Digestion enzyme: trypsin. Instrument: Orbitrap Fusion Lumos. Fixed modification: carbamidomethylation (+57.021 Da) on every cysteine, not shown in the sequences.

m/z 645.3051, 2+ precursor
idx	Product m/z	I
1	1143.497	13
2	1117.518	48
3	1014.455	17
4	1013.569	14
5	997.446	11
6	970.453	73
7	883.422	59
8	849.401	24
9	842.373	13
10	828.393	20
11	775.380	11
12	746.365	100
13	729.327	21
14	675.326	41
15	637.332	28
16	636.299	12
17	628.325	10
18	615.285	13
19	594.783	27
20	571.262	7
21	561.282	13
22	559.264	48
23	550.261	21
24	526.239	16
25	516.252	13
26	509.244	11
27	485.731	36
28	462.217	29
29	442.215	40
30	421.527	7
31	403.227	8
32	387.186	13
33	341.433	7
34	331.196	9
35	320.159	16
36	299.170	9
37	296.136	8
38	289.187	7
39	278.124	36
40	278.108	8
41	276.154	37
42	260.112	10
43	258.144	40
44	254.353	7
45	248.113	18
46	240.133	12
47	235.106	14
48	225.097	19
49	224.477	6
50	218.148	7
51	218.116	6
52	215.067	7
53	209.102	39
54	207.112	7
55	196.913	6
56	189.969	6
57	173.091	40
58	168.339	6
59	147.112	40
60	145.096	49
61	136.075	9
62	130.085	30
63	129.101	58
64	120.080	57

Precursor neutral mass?
1288.596 Da, where the mass equals 2 times (m/z − 1.00728).

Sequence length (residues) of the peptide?
Residues: 12.

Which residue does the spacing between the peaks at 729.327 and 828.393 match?
Subtraction gives 99.066, which matches the residue mass of valine (V) (99.068).

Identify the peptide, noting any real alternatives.
TAFSHANVGEEK
Conf.: 99%
Competing matches: nothing close

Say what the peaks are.
y1 147.112, y2 276.154, y4 462.217, y5 561.282, y6 675.326, y7 746.365, y8 883.422, y8^2 442.215, y9 970.453, y9^2 485.731, y10 1117.518, y10^2 559.264, y11^2 594.783, b2 173.091, b3 320.159, b6 615.285, b7 729.327, b8 828.393, b10 1014.455, b11 1143.497, y1-18 129.101, y1-17 130.085, y2-18 258.144, y3-18 387.186, y10-18^2 550.261, b5-18 526.239, a2 145.096, parent-18^2 636.299, int FS-28 207.112, int HA 209.102, int SH 225.097, int FS 235.106, int SHA-18 278.124, int SHA 296.136, immonium F 120.080

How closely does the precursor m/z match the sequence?
The calculated value is m/z 645.3097, and the resulting error is -7.1 ppm.

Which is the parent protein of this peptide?
Uncharacterized protein (Fjoh_1028, A5FL55), residues 372 to 383.